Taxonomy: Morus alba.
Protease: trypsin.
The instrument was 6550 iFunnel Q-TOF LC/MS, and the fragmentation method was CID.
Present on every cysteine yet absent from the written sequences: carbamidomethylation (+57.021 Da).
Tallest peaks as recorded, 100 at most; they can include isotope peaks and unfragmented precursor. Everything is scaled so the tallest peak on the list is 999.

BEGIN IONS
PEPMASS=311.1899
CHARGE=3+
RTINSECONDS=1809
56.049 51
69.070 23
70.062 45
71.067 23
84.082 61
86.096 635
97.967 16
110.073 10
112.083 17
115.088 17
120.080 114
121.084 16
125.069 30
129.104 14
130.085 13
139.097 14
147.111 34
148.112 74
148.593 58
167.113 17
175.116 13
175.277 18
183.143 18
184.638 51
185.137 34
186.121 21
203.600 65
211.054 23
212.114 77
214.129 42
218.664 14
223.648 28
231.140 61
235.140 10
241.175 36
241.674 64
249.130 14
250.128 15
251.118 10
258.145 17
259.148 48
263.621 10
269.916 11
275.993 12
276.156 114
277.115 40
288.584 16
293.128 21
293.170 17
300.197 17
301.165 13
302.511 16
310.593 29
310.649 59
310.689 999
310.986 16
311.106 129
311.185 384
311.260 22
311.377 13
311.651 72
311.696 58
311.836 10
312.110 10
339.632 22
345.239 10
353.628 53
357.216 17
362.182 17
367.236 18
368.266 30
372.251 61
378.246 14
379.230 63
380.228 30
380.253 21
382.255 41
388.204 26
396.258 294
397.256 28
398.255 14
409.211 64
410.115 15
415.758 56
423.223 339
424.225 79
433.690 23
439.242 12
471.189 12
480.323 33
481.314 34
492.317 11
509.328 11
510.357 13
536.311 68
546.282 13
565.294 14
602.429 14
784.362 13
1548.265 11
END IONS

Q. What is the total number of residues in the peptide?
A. Number of residues: 8.

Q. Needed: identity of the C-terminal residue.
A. That is lysine (K).

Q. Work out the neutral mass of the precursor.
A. Neutral mass = 3 × (m/z − 1.00728) = 930.548 Da.

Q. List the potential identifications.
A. GKPIIFEK
Estimated confidence: 85%
Other possibilities: none of these (confidence 15%)

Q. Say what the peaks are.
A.
70.06: imm. P
86.10: imm. L/I
120.08: imm. F
121.08: imm. F isotope
130.09: y1-NH3
147.11: y1
186.12: b2
203.60: y3-NH3^2
212.11: y3^2
258.15: y2-H2O
276.16: y2
277.12: int. FE
368.27: a4
378.25: b4-H2O
379.23: b4-NH3
396.26: b4
423.22: y3
424.23: y3 isotope
492.32: b5-NH3
536.31: y4

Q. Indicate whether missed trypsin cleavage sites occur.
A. None.

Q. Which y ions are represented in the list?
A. y1, y2, y3 and y4.